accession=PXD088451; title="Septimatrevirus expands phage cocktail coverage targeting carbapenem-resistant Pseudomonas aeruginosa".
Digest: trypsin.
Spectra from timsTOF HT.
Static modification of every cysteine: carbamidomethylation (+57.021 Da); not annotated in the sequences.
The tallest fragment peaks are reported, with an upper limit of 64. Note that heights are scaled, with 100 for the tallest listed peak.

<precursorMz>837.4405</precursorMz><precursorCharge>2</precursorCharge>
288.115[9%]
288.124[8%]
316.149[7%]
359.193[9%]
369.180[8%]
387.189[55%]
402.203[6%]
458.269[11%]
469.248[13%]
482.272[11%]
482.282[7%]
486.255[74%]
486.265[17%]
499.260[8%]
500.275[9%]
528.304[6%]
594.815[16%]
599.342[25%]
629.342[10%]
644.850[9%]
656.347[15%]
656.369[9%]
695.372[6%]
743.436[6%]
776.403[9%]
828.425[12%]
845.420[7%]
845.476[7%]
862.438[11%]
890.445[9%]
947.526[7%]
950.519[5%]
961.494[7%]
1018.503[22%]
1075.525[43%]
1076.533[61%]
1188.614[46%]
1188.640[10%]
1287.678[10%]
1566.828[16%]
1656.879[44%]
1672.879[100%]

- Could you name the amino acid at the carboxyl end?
  Histidine (H)

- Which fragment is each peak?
  482.272 is y5, 629.342 is y6, 776.403 is y7, 890.445 is y8, 961.494 is y9, 1018.503 is y10, 1075.525 is y11, 1188.614 is y12, 594.815 is y12²⁺, 1287.678 is y13, 288.115 is b3, 387.189 is b4, 486.255 is b5, 599.342 is b6, 656.369 is b7, 369.180 is b4-H2O, 695.372 is b8-H2O, 359.193 is a4, 828.425 is parent-H2O²⁺, 316.149 is SEV internal

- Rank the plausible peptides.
  ASEVVIGGANFFGVLGH (very strong)